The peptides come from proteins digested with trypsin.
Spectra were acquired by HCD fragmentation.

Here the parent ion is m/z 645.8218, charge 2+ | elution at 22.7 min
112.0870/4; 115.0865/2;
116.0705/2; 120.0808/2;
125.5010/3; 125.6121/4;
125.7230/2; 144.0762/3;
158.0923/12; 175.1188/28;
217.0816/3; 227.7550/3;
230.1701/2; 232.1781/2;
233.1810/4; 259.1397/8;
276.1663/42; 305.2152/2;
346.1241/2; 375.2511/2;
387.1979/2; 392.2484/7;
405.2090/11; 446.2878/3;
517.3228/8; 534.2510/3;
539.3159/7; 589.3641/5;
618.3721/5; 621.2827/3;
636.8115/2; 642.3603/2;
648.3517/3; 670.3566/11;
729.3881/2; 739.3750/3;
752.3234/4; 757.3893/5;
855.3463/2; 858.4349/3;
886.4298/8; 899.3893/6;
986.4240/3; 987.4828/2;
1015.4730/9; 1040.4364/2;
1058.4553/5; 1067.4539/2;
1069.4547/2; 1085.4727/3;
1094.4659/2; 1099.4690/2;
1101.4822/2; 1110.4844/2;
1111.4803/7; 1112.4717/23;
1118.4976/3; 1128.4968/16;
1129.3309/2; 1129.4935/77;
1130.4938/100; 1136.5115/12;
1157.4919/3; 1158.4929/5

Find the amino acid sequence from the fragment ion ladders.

The neutral mass calculated from the precursor m/z 645.8218 and charge 2+ is 1289.629 Da.

Beginning at water plus a proton (19.018), read the y ions from the C-terminus:
y1 175.1188: +156.1010 = R
y2 276.1663: +101.0475 = T
y3 405.2090: +129.0427 = E
y4 534.2510: +129.0420 = E
y5 621.2827: +87.0317 = S
y6 752.3234: +131.0407 = M
y7 899.3893: +147.0659 = F
Whole peptide (MH+) minus the last y ion: 391.25 = S with the terminal +304.21

b series, read from the N-terminus, beginning at a proton (1.007):
b1 392.2484: +391.2411 = S with the terminal +304.21
b2 539.3159: +147.0675 = F
b3 670.3566: +131.0407 = M
b4 757.3893: +87.0327 = S
b5 886.4298: +129.0405 = E
b6 1015.4730: +129.0432 = E
Last b ion to whole peptide (MH+, less water): 257.15 = a mass that would fit R + T

The matching sequence is [TMTpro]-SFMSEETR, which has a calculated mass of 1289.625 Da.

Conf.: 0.99
Identified fragments:
175.1188 → y1
276.1663 → y2
405.2090 → y3
534.2510 → y4
621.2827 → y5
752.3234 → y6
899.3893 → y7
392.2484 → b1
539.3159 → b2
670.3566 → b3
757.3893 → b4
886.4298 → b5
1015.4730 → b6
158.0923 → y1-NH3
259.1397 → y2-NH3
387.1979 → y3-H2O
739.3750 → b4-H2O
642.3603 → a3
729.3881 → a4
858.4349 → a5
987.4828 → a6
636.8115 → precursor-H2O 2+
346.1241 → int. SEE
112.0870 → R-NH3 immonium
120.0808 → F immonium
305.2152 → whole tag